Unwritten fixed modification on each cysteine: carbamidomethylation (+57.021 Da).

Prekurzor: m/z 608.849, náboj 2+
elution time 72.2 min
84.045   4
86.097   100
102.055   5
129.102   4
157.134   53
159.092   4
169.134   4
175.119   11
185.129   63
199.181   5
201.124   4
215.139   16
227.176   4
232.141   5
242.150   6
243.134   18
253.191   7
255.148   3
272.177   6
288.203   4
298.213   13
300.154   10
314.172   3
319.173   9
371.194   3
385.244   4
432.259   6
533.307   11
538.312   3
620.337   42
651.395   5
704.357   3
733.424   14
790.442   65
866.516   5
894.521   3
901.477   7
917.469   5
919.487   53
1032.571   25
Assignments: 175.119 y1+; 232.141 y2+; 319.173 y3+; 432.259 y4+; 533.307 y5+; 620.337 y6+; 733.424 y7+; 790.442 y8+; 919.487 y9+; 1032.571 y10+; 185.129 b2+; 298.213 b3+; 901.477 y9-H2O+; 157.134 a2+; 199.181 int(LL-CO); 201.124 int(LS); 215.139 int(TL); 227.176 int(LL); 243.134 int(LE); 300.154 int(LEG); 84.045 immonium E-H2O; 86.097 immonium L/I; 102.055 immonium E
Ranking:
1. ALLEGLSTLSGR: 0.99
Modified residues: none; Calculated mass: 1215.6823 Da; Bonds covered: 10 of 11; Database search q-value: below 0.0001; Neutral mass: 1215.683 Da

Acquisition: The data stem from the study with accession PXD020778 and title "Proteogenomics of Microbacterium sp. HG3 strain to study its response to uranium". Source organism: Microbacterium sp. Sample conditions: strain: HG3. Proteolysis: trypsin. The instrument in this experiment was Q Exactive HF.